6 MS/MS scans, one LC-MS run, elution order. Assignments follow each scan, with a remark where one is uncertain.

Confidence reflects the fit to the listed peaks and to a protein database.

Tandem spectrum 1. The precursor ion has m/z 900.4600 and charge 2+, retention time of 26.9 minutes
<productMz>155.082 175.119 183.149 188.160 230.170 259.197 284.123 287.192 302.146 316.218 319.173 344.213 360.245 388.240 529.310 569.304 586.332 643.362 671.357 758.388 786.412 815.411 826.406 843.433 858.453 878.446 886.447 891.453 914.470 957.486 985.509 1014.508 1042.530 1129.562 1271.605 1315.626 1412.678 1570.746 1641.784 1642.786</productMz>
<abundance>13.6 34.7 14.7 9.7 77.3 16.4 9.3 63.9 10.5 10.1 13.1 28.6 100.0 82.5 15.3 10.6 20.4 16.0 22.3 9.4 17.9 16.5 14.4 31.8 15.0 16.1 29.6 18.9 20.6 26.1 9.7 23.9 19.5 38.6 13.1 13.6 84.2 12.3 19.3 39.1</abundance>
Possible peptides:
1) [+229.1629]-GTPGESGAAGP[+15.9949]SGPIGSR: likely, 75%
Annotated peaks:
ion	m/z
y1	175.119
y3	319.173
y5	529.310
y6	586.332
y8	786.412
y9	843.433
y10	914.470
y11	985.509
y12	1042.530
y13	1129.562
y15	1315.626
y16	1412.678
b1	287.192
b2	388.240
b5	671.357
b6	758.388
b7	815.411
b8	886.447
b9	957.486
b10	1014.508
b13	1271.605
y3-NH3	302.146
y6-NH3	569.304
y9-NH3	826.406
a1	259.197
a2	360.245
a5	643.362
a8	858.453
parent-H2O++	891.453
int PG	155.082
int PGE	284.123
cleaved tag	230.170

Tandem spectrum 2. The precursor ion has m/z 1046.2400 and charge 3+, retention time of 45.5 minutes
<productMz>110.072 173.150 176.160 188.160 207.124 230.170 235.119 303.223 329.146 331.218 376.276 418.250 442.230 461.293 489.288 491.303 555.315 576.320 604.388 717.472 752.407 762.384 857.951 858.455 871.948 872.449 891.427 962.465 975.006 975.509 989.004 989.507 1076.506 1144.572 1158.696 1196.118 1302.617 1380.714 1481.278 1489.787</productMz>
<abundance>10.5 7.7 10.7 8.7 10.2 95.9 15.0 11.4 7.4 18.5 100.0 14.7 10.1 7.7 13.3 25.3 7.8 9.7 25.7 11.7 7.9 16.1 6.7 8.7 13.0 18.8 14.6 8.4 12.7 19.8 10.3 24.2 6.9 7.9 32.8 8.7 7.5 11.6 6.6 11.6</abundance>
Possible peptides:
1) [+229.1629]-TSASGEEANSRPVVQPHPSGSLIIDK[+229.1629] isolated at M+2: near certain, 99%
Share of listed intensity explained: 81%
Source protein: PDZ and LIM domain protein 1 (Pdlim1, O70400)
Species: Mus musculus
Annotated peaks:
ion	m/z
y1	376.276
y2	491.303
y3	604.388
y4	717.472
y9	1158.696
b1	331.218
b2	418.250
b3	489.288
b4	576.320
b6	762.384
b7	891.427
b8	962.465
b9	1076.506
b15++	871.948
b17++	989.004
b11-NH3	1302.617
a1	303.223
a3	461.293
int PH-CO	207.124
int PH	235.119
int PSGS	329.146
int PSGSL	442.230
int PSGSLI	555.315
imm(H)	110.072
cleaved tag	230.170
b15++ 13C	872.449
b17++ 13C	989.507

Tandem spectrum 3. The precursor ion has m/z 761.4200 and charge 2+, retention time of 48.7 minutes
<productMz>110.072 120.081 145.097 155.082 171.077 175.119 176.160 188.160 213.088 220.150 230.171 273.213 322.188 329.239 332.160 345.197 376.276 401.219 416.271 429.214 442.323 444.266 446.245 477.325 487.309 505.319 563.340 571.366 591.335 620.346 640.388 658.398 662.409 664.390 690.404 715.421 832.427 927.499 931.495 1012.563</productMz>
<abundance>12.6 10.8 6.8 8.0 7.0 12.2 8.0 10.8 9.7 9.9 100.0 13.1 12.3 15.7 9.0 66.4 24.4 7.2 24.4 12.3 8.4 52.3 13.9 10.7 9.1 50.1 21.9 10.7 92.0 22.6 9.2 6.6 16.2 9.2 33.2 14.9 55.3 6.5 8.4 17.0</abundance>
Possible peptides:
1) [+229.1629]-DVFVPDDK[+229.1629]E: near certain, 99%
Mass error: +8.3 ppm
Share of listed intensity explained: 67%
Source protein: Myosin-7 (Myh7, Q91Z83)
Species: Mus musculus
Peptide ends: one end was not made by the enzyme
Annotated peaks:
ion	m/z
y2	505.319
y3	620.346
y5	832.427
y6	931.495
b1	345.197
b2	444.266
b3	591.335
b4	690.404
y2-H2O	487.309
a2	416.271
a3	563.340
a4	662.409
int PD	213.088
imm(F)	120.081
cleaved tag	230.171

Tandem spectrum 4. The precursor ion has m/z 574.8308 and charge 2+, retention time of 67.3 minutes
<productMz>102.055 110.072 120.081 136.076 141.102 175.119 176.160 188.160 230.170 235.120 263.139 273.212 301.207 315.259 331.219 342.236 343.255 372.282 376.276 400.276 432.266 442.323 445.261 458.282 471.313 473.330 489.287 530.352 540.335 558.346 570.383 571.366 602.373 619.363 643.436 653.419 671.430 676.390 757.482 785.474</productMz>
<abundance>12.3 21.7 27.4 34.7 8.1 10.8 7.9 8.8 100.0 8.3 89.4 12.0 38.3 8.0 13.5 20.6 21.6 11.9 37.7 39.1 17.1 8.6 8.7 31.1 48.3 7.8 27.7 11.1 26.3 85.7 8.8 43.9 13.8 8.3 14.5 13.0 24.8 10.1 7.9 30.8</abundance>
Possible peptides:
1) [+229.1629]-AVASLNTPF: near certain, 99%
Mass error: +2.6 ppm
Share of listed intensity explained: 59%
Source protein: Bifunctional epoxide hydrolase 2 (Ephx2, P34914)
Species: Mus musculus
Peptide ends: one end was not made by the enzyme
Annotated peaks:
ion	m/z
y2	263.139
b1	301.207
b2	400.276
b3	471.313
b4	558.346
b5	671.430
b6	785.474
b4-H2O	540.335
b5-H2O	653.419
a1	273.212
a2	372.282
a4	530.352
a5	643.436
a6	757.482
imm(F)	120.081
cleaved tag	230.170

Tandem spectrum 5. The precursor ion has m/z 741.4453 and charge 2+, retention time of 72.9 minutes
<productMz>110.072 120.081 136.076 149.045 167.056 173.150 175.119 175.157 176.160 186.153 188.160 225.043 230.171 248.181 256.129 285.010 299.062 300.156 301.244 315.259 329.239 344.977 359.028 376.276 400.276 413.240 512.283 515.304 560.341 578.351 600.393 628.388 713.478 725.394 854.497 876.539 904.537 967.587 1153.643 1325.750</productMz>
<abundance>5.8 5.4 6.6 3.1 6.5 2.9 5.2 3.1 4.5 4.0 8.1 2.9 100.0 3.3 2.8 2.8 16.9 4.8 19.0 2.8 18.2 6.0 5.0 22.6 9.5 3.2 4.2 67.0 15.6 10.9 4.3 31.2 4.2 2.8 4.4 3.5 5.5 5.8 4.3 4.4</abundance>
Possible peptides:
1) [+229.1629]-VADLLYW[+15.9949]K[+229.1629]: very likely, 90%
Mass error: +4.4 ppm
Share of listed intensity explained: 76%
Source protein: Reticulon-2 (Rtn2, O70622)
Species: Mus musculus
Annotated peaks:
ion	m/z
y1	376.276
y2	578.351
y4	854.497
y5	967.587
y7	1153.643
b1	329.239
b2	400.276
b3	515.304
b4	628.388
b6	904.537
y2-H2O	560.341
a1	301.244
a4	600.393
a6	876.539
int ADL	300.156
int ADLL	413.240
imm(Y)	136.076
cleaved tag	230.171

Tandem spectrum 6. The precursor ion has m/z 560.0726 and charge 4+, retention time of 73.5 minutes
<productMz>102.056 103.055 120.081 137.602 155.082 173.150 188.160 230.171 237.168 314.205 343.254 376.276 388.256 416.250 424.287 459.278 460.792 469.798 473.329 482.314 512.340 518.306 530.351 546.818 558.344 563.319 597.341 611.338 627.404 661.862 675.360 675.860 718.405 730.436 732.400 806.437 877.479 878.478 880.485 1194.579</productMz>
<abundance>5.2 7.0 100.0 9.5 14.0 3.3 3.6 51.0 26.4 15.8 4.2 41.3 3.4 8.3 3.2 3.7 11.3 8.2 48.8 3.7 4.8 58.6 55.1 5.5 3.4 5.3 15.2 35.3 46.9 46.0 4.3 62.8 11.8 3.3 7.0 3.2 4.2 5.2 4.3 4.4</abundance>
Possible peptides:
1) [+229.1629]-WFK[+229.1629]N[+0.9840]GEEIFPGPK[+229.1629]: near certain, 99%
Mass error: +5.0 ppm
Share of listed intensity explained: 80%
Source protein: Myosin-binding protein C, slow-type (Mybpc1, A0A571BEN1)
Species: Mus musculus
Annotated peaks:
ion	m/z
y1	376.276
y2	473.329
y2++	237.168
y3	530.351
y4	627.404
y4++	314.205
b1	416.250
b2	563.319
b3++	460.792
b4++	518.306
b5++	546.818
b6++	611.338
b7++	675.860
b8++	732.400
y3-H2O	512.340
a1	388.256
int PG	155.082
imm(E)	102.056
imm(F)	120.081
cleaved tag	230.171

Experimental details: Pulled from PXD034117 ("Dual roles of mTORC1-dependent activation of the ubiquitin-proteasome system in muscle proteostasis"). The sample originates from Mus musculus. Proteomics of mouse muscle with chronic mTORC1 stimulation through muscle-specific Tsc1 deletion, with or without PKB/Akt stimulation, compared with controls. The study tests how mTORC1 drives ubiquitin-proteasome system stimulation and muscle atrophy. The sample: material: skeletal muscle. Protein digestion was performed with trypsin. The instrument in this experiment was Q Exactive HF.